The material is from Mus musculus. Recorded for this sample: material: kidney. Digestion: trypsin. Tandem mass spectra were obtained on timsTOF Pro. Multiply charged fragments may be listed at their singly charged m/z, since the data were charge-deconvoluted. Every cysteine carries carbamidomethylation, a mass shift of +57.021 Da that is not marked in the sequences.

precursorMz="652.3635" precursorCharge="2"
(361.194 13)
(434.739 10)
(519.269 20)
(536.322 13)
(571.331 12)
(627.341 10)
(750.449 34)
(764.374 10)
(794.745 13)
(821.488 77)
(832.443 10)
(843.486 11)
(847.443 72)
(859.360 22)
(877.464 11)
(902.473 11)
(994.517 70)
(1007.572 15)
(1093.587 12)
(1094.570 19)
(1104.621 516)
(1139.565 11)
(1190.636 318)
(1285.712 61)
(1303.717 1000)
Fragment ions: 361.194 is y2 +WR, 519.269 is y4 +SA, 847.443 is y6 +NK(+86.04), 994.517 is y7 +F, 1093.587 is y8 +V, 1190.636 is y9 +P, 571.331 is b5, 1303.717 is prec
First choice: LPVFNK(+86.04)SAWR
Estimated confidence: 90%
Modifications: hydroxyisobutyrylation on K6
Molecular formula: C62H94N16O15
Calculated monoisotopic mass: 1302.7085 Da
Error: +3.1 ppm
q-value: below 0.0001
Source protein: [Pyruvate dehydrogenase (acetyl-transferring)] kinase isozyme 3, mitochondrial (Pdk3, Q922H2)
Location: 369-378
Species: Mus musculus
Observed mass: 1302.712 Da
Order not shown by the fragments: S7-A8, W9-R10